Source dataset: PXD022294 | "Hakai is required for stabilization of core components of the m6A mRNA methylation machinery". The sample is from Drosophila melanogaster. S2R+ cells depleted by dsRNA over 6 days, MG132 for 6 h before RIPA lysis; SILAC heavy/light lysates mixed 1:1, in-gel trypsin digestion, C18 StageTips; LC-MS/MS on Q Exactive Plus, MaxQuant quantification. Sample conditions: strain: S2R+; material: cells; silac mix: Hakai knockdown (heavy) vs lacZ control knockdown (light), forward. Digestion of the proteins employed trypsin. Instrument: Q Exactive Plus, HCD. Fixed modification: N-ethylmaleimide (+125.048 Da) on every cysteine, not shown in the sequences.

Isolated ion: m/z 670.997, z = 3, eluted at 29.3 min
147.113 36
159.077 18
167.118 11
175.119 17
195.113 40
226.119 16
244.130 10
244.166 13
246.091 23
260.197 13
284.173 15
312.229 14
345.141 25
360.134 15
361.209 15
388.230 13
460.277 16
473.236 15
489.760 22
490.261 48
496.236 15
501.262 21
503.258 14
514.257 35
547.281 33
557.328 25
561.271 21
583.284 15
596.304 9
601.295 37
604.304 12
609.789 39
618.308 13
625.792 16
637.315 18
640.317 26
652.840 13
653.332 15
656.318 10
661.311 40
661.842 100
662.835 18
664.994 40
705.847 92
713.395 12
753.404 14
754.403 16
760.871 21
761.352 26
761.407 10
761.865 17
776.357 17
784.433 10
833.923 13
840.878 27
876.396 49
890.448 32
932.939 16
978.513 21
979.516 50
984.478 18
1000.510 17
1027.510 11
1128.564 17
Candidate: TGADKQPAGSAHETAEEAIK - 0.99
Molecular formula: C83H135N25O33
Annotated peaks:
- 705.847: y14^2+
- 876.396: b18^2+
- 664.994: p-H2O^3+
- 601.295: b6
- 147.113: y1
- 514.257: y9^2+
- 890.448: y8
- 840.878: b17^2+
- 345.141: b4
- 561.271: b12^2+
- 760.871: y15-H2O^2+
- 637.315: y19^3+
- 984.478: b11
- 159.077: b2
- 776.357: b16^2+
- 226.119: internal QP
- 460.277: y4
- 932.939: b19^2+
- 625.792: b13^2+
- 583.284: b6-H2O
- 473.236: b5
- 260.197: y2
- 833.923: y16^2+
- 618.308: y18^3+
- 1027.510: y9
- 761.407: y7
- 244.130: internal DK